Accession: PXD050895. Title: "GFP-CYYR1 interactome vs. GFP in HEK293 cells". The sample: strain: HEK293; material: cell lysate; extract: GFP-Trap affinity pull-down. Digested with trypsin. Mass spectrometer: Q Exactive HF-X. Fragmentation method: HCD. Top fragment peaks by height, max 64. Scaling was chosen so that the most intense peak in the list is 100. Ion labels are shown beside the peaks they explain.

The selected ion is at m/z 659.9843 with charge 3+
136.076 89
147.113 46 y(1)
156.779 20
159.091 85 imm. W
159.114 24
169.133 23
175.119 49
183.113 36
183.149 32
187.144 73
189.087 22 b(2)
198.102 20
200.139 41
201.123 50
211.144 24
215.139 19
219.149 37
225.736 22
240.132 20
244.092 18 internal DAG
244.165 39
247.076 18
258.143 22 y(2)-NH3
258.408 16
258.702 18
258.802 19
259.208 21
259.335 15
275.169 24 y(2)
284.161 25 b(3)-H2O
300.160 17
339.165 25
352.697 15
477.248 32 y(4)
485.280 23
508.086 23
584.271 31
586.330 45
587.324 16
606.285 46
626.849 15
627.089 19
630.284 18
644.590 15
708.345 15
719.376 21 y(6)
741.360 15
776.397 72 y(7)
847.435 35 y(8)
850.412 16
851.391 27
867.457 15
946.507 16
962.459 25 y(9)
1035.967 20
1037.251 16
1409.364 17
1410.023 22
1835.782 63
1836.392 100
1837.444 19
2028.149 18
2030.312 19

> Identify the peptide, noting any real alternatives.
TSLPAWSAAMDAGLEAMQK
Est. probability: 0.99

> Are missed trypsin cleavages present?
The peptide contains none.

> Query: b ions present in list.
b2.